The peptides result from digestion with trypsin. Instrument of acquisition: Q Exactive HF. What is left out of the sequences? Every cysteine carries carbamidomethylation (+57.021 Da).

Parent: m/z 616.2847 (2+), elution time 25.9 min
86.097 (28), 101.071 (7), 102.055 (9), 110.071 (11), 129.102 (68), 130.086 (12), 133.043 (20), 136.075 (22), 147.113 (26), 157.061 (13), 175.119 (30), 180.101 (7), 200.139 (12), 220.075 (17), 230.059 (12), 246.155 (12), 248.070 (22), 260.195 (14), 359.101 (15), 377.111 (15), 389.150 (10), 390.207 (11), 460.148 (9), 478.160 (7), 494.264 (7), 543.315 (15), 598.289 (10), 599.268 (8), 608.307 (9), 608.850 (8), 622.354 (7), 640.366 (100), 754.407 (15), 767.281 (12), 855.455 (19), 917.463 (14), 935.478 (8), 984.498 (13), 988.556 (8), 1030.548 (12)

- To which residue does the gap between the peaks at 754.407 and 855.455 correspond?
  Gap: 101.048 | Match: threonine (T) | Residue mass: 101.048

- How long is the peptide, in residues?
  11 residues in total.

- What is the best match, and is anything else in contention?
  CSETNPPDALK
Reliability: 0.99

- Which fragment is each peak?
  {"147.113": "y1", "260.195": "y2", "543.315": "y5", "640.366": "y6", "754.407": "y7", "855.455": "y8", "984.498": "y9", "248.070": "b2", "377.111": "b3", "478.160": "b4", "129.102": "y1-18", "130.086": "y1-17", "622.354": "y6-18", "230.059": "b2-18", "359.101": "b3-18", "460.148": "b4-18", "133.043": "a1", "220.075": "a2", "494.264": "int. PPDAL", "86.097": "Imm-L/I", "102.055": "Imm-E"}

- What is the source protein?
  Protein sleepless (A0A7M6UV42), residues 36 to 46.

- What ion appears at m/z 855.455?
  m/z 855.455 is assigned as y8, that is, the last 8 residues (TNPPDALK), charge 1+.

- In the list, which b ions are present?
  b2, b3 and b4.